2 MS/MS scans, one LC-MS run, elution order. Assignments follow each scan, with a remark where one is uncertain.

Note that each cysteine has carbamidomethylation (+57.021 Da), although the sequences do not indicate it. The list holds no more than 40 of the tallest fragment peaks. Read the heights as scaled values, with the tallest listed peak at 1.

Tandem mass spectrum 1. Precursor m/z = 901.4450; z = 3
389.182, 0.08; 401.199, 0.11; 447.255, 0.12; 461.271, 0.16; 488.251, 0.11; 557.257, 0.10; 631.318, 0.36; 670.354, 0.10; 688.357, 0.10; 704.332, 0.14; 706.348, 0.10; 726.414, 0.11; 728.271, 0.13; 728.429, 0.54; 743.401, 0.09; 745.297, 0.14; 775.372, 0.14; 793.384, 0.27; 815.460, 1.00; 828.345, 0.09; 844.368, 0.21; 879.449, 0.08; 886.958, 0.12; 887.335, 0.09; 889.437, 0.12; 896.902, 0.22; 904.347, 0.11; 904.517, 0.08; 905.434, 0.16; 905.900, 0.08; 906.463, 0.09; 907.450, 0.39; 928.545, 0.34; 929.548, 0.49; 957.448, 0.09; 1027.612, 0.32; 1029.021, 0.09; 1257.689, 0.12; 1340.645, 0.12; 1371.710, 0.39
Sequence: SSDVEKDK[Acetyl]SEAIDNDVISPAVGSGIK 70% / SSDVEK[Acetyl]DKSEAIDNDVISPAVGSGIK 15%
Localization is not certain.
Annotated peaks (top candidate):
int. SEAI: 401.199
y5: 461.271
y8: 728.429
y9: 815.460
y10: 928.545
y11: 1027.612
y20(2+): 1029.021
y14: 1371.710

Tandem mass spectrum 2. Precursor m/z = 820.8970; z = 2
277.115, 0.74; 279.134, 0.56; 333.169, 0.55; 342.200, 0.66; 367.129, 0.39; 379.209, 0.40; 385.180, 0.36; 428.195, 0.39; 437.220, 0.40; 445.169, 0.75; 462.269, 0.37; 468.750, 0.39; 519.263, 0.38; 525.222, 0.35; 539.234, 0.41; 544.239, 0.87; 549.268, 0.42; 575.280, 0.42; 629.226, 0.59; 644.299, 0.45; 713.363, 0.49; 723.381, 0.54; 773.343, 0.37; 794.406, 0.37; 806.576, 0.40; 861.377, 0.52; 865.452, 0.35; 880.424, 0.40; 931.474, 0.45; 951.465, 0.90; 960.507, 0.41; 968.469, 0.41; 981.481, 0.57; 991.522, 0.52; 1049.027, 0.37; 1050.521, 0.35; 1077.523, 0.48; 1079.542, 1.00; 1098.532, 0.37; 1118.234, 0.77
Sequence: [Gln->pyro-Glu]-QTYSVVDAASASVFGR 90%
Annotated peaks:
y3: 379.209
b4-18: 445.169
b5-18: 544.239
b6-17: 644.299
y7: 723.381
y8: 794.406
y9: 865.452
y11: 1079.542

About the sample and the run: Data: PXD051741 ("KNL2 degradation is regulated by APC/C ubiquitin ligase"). This sample is of Arabidopsis thaliana origin. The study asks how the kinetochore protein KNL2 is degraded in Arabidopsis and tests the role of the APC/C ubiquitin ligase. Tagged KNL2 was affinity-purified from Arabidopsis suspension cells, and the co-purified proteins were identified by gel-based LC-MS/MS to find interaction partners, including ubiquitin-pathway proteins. Sample details: extract: IgG bead affinity purification, in-gel tryptic digest. The sample was digested using trypsin. Run on maXis.